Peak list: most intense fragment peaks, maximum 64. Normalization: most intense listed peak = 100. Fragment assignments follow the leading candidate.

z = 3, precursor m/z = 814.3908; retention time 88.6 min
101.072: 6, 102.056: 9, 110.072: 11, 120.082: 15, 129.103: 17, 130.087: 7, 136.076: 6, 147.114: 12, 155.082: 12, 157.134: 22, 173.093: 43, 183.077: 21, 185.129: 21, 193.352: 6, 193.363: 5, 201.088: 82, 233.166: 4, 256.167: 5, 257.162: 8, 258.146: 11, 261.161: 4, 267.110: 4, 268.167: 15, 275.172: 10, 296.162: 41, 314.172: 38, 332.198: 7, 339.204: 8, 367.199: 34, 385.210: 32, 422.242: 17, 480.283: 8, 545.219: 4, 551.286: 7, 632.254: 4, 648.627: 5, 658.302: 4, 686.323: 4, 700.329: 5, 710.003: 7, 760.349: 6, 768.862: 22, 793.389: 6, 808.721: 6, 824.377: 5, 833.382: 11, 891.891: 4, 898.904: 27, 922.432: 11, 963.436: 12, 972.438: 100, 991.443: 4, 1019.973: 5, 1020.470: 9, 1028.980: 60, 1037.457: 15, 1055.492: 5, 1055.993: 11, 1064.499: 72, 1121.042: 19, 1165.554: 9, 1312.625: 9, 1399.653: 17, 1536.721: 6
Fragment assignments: y1 +K (147.11), y2 +Q (275.17), y3 +F (422.24), y4 +E (551.29), y6 +NQ (793.39), y7 +E (922.43), y8 +D (1037.46), y9 +K (1165.55), y10 +F (1312.63), y11 +S (1399.65), y11++ (700.33), y12 +H (1536.72), y12++ (768.86), y13++ +E (833.38), y14++ +M (898.90), y15++ +F (972.44), y16++ +I (1028.98), y17++ +A (1064.50), y17+++ (710.00), y18++ +I (1121.04), b2 +EA (201.09), b3 +I (314.17), b4 +A (385.21), y1-H2O (129.10), y1-NH3 (130.09), y2-H2O (257.16), y2-NH3 (258.15), y12-NH3++ (760.35), y13-H2O++ (824.38), y15-H2O++ (963.44), y16-H2O++ (1019.97), y16-NH3++ (1020.47), y17-H2O++ (1055.49), y17-NH3++ (1055.99), b2-H2O (183.08), b3-H2O (296.16), b4-H2O (367.20), b5-H2O (480.28), a1 (102.06), a2 (173.09), prec-NH3+++ (808.72), internal AI-CO (157.13), internal AI (185.13), internal IF-CO (233.17), internal AIA (256.17), internal IF (261.16), internal EH (267.11), internal AIF (332.20), internal FMEH (545.22), imm. Q (101.07), imm. H (110.07), imm. F (120.08)
First choice: EAIAIFMEHSFKDENQEFQK, probability 99%
Modified residues: none | Precursor error: +5.6 ppm | Bond coverage: 17 of 19 | Precursor neutral mass: 2440.151 Da | Residues the ladder does not order: E1-A2, N15-Q16

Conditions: Sample organism: Homo sapiens. The sample: material: saliva; clinical group: healthy. The enzyme used for digestion was trypsin. Fragmentation = HCD.